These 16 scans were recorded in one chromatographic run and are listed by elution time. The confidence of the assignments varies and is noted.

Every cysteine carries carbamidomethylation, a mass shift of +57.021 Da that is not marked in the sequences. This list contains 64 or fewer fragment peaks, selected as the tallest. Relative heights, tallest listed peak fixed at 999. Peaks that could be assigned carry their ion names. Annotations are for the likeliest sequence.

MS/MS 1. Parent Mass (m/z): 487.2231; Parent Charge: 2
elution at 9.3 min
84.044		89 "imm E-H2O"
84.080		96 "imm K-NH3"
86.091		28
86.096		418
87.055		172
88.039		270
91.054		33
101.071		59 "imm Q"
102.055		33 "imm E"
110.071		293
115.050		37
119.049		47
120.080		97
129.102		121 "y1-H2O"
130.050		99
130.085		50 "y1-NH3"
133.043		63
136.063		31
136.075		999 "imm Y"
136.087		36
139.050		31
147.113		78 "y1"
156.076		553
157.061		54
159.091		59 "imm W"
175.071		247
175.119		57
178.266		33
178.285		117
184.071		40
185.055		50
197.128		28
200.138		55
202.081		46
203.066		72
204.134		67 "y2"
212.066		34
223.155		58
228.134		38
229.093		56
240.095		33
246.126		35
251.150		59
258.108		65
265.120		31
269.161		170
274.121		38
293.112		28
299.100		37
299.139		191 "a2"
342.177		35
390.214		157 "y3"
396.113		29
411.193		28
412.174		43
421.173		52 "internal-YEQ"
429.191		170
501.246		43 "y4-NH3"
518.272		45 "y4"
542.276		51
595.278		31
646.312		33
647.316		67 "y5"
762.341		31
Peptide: YYEQWGK
How sure: 0.90
Next best: none close

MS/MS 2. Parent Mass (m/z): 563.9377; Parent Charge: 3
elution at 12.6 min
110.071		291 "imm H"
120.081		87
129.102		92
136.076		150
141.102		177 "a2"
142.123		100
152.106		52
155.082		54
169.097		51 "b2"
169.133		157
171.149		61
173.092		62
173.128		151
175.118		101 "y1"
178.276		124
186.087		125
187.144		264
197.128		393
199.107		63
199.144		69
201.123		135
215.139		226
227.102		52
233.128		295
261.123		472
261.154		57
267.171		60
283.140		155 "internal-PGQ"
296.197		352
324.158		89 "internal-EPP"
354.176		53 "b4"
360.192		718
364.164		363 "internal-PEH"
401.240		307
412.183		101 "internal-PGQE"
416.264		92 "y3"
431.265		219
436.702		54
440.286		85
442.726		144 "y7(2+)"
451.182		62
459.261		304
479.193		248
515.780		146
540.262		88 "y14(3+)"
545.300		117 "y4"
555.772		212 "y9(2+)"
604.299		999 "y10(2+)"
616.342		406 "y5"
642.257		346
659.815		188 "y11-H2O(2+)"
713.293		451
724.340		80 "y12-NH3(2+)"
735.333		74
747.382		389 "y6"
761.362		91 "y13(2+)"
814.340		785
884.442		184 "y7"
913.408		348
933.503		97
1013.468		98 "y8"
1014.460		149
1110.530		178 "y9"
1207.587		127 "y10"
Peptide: APGQEPPEHMAELQR
How sure: 0.99
Next best: none close

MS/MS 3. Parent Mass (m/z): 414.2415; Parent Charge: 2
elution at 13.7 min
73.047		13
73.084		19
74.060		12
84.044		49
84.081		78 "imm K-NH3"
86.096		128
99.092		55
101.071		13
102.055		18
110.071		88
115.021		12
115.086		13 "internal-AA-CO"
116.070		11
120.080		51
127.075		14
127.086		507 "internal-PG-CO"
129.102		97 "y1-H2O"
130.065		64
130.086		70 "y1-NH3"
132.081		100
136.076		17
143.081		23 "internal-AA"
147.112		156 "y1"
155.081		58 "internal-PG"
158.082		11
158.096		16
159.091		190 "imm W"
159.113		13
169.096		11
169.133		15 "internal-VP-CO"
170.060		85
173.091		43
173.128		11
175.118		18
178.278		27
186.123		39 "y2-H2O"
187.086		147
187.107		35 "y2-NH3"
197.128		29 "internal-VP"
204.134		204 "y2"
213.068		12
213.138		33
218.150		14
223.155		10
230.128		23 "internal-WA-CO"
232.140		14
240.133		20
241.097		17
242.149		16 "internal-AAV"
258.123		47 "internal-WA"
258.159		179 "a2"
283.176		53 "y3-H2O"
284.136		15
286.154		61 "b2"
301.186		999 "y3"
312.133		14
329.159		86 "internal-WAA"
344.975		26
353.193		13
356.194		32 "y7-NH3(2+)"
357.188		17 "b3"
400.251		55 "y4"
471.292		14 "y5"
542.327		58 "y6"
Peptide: VWAAVPGK
How sure: 0.98
Next best: none close

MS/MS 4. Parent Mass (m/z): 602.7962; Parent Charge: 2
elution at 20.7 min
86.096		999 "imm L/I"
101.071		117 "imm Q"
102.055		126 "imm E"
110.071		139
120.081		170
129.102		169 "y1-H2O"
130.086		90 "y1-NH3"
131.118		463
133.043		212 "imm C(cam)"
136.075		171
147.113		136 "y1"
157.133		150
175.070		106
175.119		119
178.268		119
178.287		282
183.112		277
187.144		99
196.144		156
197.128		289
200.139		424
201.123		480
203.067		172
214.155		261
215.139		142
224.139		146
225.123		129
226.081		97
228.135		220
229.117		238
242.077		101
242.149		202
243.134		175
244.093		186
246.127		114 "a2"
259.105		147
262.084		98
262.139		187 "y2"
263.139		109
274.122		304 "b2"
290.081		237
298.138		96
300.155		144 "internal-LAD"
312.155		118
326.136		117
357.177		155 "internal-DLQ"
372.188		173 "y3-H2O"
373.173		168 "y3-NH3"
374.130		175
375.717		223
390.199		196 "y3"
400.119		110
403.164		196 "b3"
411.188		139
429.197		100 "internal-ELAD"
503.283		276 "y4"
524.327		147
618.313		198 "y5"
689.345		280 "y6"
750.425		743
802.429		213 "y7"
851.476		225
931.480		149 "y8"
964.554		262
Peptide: LCELADLQDK
How sure: 0.99
Next best: none close

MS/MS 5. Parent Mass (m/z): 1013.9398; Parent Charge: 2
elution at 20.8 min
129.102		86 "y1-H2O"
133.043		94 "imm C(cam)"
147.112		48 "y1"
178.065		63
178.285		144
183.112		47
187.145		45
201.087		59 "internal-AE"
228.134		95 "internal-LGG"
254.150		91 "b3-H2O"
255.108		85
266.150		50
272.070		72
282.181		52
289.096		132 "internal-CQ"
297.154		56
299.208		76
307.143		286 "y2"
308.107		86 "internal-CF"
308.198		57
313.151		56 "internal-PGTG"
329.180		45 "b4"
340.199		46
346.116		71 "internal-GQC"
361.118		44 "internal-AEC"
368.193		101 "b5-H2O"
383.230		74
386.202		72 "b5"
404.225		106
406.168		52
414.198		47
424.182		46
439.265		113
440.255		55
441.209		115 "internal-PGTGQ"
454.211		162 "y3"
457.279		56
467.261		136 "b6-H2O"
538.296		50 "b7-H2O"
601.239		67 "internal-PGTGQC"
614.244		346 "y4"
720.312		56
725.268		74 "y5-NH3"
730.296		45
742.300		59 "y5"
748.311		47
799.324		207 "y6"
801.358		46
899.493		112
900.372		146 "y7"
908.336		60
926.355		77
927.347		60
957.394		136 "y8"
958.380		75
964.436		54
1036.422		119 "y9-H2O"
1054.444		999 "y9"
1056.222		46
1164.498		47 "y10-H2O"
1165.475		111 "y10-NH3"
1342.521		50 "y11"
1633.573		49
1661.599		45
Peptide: GTLGGVAECQPGTGQCFCK
How sure: 0.99
Next best: none close

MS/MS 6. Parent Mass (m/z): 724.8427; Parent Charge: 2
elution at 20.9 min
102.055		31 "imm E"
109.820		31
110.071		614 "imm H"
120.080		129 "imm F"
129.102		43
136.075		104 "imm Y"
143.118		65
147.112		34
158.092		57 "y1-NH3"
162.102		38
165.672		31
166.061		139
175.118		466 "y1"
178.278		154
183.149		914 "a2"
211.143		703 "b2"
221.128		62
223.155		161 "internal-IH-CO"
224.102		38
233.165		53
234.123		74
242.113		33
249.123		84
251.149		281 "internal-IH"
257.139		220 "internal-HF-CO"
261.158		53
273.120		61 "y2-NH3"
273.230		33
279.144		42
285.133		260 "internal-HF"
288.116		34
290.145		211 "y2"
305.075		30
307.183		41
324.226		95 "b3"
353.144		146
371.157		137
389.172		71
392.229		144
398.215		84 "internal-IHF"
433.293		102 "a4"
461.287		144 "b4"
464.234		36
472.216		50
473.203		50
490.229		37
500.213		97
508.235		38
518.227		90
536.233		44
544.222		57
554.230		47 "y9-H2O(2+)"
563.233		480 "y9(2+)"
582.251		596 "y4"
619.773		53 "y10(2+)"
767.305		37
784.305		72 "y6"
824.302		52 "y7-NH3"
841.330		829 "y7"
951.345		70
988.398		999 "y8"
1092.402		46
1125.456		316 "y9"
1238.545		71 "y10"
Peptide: PIIHFGSDYEDR
How sure: 0.99
Next best: none close

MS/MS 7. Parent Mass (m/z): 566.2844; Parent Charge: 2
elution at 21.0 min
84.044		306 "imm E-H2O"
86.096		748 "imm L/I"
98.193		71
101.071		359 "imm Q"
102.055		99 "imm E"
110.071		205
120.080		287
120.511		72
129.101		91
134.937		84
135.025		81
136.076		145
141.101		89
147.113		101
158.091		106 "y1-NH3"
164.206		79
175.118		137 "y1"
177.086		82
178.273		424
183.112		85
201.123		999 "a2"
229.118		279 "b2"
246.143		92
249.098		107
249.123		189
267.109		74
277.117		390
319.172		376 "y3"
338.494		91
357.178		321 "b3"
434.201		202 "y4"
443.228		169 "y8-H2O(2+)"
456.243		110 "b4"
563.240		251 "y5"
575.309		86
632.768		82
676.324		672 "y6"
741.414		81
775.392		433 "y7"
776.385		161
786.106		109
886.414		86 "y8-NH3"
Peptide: DLQVLEDSGR
How sure: 0.99
Next best: none close

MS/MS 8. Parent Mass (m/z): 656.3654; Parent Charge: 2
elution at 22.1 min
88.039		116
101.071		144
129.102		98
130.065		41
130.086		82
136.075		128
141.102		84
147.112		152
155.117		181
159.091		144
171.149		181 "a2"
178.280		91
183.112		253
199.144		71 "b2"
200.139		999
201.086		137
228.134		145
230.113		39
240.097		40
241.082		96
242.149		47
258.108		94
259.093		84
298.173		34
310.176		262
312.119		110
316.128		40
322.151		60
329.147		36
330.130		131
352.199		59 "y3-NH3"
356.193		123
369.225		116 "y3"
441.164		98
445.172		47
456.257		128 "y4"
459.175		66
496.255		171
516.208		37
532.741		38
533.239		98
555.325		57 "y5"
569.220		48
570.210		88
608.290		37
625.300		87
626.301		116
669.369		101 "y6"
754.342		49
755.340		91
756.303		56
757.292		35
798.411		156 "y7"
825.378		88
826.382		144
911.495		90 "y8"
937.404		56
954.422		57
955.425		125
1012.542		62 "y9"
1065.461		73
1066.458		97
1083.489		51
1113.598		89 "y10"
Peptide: VVTTLENVSPPR
How sure: 0.99
Next best: none close

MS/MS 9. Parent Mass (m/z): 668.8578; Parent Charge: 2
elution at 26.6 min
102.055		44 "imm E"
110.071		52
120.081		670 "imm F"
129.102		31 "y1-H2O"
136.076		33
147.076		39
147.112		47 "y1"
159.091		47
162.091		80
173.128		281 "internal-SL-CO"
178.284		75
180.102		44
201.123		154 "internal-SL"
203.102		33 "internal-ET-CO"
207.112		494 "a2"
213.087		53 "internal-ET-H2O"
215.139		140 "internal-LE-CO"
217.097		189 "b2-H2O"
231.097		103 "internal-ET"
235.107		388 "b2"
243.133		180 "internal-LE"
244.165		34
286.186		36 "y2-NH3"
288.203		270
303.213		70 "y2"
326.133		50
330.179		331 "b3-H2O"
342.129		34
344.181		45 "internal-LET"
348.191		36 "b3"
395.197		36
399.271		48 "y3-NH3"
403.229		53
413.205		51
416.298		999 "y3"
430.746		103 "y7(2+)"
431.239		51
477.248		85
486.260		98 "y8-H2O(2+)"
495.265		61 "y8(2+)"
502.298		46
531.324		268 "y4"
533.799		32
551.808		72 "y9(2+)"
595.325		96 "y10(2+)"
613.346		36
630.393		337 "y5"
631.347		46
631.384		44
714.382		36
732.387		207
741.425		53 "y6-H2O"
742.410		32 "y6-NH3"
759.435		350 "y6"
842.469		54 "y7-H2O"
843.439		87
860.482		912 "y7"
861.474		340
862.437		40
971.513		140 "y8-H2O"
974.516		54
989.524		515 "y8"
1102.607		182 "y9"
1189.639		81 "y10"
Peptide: FSLETEVDLRK
How sure: 0.99
Next best: none close

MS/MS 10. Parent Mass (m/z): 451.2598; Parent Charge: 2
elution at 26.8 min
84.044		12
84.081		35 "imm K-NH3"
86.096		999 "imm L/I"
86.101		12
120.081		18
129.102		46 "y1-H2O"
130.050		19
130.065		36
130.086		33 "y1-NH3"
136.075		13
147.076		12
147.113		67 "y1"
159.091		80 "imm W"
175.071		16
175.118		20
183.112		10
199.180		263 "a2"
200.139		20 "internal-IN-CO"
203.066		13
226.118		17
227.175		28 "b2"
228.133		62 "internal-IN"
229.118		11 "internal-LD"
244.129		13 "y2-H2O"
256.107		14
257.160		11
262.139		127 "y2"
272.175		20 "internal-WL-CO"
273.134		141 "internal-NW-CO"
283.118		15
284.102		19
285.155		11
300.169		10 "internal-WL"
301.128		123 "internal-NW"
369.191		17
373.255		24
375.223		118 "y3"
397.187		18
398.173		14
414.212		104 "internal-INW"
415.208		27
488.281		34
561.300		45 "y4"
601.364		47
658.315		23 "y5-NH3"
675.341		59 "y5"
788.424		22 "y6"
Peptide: IINWLDK
How sure: 0.99
Next best: none close

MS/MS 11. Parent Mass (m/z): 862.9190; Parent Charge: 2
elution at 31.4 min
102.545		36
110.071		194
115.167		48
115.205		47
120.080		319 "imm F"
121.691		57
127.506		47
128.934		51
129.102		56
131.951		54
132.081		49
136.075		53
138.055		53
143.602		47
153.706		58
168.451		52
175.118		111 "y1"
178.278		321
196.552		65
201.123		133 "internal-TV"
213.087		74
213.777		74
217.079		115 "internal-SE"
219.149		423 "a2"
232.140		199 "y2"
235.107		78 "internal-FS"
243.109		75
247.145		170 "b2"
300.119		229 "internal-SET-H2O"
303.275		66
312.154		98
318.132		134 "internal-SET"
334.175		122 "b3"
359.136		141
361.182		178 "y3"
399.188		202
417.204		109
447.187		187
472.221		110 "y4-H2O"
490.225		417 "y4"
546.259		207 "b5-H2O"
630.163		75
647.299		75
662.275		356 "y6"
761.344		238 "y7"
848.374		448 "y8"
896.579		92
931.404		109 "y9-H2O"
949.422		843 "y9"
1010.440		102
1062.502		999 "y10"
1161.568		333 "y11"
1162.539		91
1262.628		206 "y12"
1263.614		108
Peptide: VFSETVITSVGDEEGR
How sure: 0.99
Next best: none close

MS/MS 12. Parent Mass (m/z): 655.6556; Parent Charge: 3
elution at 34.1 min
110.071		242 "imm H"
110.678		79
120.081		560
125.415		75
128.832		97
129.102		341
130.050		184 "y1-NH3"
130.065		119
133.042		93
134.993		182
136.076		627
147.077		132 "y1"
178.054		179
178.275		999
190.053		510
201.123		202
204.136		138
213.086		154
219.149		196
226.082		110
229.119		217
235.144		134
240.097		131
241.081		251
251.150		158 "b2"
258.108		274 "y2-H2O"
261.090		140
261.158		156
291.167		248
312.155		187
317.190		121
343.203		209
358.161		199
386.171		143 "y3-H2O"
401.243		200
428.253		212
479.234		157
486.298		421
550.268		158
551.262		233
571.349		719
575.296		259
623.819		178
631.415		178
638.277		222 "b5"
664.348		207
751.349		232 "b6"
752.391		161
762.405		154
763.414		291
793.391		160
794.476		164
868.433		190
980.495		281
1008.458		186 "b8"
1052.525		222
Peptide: LHEEEIQELQAQIQEQ
How sure: 0.80
Next best: none close

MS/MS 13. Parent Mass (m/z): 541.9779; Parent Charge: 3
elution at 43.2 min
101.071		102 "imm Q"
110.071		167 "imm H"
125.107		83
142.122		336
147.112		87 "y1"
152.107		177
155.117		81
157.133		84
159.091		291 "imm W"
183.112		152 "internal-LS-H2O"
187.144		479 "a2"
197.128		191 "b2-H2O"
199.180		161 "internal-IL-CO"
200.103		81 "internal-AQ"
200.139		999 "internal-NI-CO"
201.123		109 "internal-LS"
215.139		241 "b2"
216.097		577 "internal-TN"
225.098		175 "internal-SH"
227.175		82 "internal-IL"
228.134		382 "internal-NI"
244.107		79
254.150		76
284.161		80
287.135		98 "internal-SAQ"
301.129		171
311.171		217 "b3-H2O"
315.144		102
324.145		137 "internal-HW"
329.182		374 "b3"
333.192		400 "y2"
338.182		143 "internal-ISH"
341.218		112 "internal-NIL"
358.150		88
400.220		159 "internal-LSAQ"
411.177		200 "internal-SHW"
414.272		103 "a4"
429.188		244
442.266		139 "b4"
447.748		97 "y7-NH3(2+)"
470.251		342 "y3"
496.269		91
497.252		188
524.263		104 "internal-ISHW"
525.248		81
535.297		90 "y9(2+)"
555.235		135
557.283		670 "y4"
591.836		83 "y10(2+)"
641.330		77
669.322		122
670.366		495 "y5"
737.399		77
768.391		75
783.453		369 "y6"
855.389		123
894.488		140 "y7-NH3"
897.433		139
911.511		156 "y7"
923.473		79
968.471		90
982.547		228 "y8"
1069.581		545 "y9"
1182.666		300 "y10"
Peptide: LTNILSAQLISHWK
How sure: 0.99
Next best: none close

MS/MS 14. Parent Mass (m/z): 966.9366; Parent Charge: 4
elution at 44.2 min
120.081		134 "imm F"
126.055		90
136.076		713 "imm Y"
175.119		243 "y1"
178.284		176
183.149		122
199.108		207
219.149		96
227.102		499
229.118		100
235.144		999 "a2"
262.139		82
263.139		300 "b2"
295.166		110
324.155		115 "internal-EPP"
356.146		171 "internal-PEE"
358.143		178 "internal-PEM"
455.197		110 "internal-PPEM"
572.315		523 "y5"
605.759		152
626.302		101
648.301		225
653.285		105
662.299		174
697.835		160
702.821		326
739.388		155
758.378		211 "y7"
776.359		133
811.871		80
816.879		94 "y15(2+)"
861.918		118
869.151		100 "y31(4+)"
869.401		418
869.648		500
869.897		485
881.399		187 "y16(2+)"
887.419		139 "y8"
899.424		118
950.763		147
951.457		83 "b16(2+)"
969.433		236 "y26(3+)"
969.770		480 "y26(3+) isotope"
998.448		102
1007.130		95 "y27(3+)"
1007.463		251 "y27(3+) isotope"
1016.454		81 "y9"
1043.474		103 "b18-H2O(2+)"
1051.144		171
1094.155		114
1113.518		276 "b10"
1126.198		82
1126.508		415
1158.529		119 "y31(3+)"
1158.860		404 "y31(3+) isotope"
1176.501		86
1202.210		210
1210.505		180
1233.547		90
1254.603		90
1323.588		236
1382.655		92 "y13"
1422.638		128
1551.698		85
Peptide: YVEPPEMIGPMRPEQFSDEVEPATPEEGEPATQR, carrying a sodium ion in place of a proton (+21.982 Da) at an undetermined site
How sure: 0.40
Next best: none close

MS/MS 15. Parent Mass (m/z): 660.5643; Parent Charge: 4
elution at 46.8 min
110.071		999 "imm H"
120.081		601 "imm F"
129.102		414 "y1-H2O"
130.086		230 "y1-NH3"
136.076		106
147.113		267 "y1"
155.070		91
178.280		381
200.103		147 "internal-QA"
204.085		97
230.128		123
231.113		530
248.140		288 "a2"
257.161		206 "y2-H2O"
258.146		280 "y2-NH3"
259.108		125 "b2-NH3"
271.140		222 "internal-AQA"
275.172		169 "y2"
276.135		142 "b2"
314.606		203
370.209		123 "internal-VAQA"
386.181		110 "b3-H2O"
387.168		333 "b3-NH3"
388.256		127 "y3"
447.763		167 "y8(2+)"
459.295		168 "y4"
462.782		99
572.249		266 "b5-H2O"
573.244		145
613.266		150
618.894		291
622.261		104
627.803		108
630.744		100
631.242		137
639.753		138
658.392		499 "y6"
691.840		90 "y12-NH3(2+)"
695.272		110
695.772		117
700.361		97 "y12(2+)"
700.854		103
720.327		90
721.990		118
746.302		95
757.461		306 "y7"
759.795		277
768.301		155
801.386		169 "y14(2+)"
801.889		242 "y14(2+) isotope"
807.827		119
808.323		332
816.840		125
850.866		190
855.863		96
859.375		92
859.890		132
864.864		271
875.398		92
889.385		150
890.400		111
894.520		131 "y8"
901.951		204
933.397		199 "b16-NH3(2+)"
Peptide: QFQADFTSLSDQEPLHVAQALQK, carrying a calcium ion in place of two protons (+37.947 Da) at an undetermined site
How sure: 0.40
Next best: none close

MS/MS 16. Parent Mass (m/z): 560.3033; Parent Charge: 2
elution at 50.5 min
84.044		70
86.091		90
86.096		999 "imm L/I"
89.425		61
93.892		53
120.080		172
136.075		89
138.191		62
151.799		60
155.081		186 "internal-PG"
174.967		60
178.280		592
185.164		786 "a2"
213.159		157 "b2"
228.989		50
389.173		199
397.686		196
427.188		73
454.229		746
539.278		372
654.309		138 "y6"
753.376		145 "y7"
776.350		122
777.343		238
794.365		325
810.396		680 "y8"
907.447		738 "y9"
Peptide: VLPGVDALSNI, carrying a sodium ion in place of a proton (+21.982 Da) at an undetermined site
How sure: 0.40
Next best: none close

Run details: The analysed material came from Homo sapiens. Sample conditions: material: conditioned medium; strain: follower subpopulation. Proteolytic enzyme: trypsin. MS instrument: Thermo Orbitrap Fusion Lumos Tribrid | fragmentation: HCD.